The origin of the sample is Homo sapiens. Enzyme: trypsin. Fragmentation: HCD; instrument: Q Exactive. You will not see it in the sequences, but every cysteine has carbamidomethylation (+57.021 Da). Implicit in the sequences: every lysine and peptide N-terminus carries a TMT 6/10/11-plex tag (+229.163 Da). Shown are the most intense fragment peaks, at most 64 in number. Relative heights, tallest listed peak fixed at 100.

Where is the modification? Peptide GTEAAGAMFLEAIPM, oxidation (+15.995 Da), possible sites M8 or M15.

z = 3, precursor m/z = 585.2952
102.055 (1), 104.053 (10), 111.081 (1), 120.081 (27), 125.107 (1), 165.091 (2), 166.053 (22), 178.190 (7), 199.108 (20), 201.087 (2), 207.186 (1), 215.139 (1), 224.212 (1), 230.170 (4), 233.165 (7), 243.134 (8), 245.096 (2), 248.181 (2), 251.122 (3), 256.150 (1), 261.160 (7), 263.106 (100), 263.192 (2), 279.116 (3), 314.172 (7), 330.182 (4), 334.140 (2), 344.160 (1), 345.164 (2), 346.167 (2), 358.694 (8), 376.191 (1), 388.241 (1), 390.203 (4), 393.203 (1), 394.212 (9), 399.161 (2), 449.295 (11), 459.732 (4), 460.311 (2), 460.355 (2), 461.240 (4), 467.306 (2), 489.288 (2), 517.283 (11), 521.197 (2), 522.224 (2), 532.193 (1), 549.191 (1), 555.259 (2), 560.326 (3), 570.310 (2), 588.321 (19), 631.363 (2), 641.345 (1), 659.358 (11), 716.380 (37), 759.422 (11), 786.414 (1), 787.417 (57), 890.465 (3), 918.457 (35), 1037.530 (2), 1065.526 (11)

M15 carries the modification: GTEAAGAMFLEAIPM(ox). Putting the modification on M15 matches y1 at 166.053, y2 at 263.106 and b8 at 918.457; putting it on M8 does not.

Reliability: good, 95%
Fragment annotation: 166.053 = y1; 263.106 = y2; 376.191 = y3; 388.241 = b2; 517.283 = b3; 588.321 = b4; 659.358 = b5; 716.380 = b6; 787.417 = b7; 918.457 = b8; 1065.526 = b9; 199.108 = y2-CH4SO; 245.096 = y2-H2O; 570.310 = b4-H2O; 641.345 = b5-H2O; 489.288 = a3; 560.326 = a4; 631.363 = a5; 759.422 = a7; 890.465 = a8; 1037.530 = a9; 201.087 = internal-EA; 215.139 = internal-LE-CO; 233.165 = internal-FL-CO; 243.134 = internal-LE; 251.122 = internal-MF-CO; 261.160 = internal-FL; 279.116 = internal-MF; 314.172 = internal-LEA; 390.203 = internal-FLE; 461.240 = internal-FLEA; 102.055 = imm E; 104.053 = imm M; 120.081 = imm F; 230.170 = whole tag